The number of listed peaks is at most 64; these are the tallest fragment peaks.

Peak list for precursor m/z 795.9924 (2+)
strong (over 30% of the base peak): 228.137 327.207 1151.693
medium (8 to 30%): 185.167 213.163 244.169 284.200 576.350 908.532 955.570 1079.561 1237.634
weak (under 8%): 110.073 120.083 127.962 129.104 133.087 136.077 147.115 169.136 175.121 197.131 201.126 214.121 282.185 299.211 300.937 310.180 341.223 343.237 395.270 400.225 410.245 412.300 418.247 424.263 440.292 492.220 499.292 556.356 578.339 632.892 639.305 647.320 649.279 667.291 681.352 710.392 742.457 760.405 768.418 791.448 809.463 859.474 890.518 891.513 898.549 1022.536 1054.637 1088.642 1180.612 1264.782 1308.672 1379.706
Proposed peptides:
#1 INVIPVGGVSVNVVPK, high
Calculated monoisotopic mass: 1589.9505 Da | Intensity explained: 66% | Bond coverage: 11 of 15 | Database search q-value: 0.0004 | Protein: Glycosyltransferase (KII88_06705, A0AB35G0J3) | Taxon: Leuconostoc gelidum
What each peak is: y1-H2O 129.104, y1 147.115, internal-PV-CO 169.136, internal-PV 197.131, internal-NV 214.121, b2 228.137, y2 244.169, a3 299.211, b3-NH3 310.180, b3 327.207, y3 343.237, internal-VSVN 400.225, internal-NVVP 410.245, a4 412.300, internal-NVIP 424.263, b4 440.292, y5 556.356, y12++ 576.350, y13++ 632.892, y7 742.457, y9 898.549, y10 955.570, y11 1054.637, y12 1151.693, y13 1264.782
Looks chimeric with: IVAAGTGYVLNDGSVR (2+, m/z 796.44): y1 175.121, b2 213.163, b3 284.200, y4 418.247, y6 647.320, y7 760.405, y8 859.474, y9 1022.536, y10 1079.561, y11 1180.612, y12 1237.634, y13 1308.672, y14 1379.706

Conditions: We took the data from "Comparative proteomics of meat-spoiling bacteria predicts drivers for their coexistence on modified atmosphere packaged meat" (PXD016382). Recorded for this sample: material: bacterial cells; medium: meat simulation medium; time: exponential growth phase. Digestion: trypsin. Instrument: Q Exactive HF-X, HCD.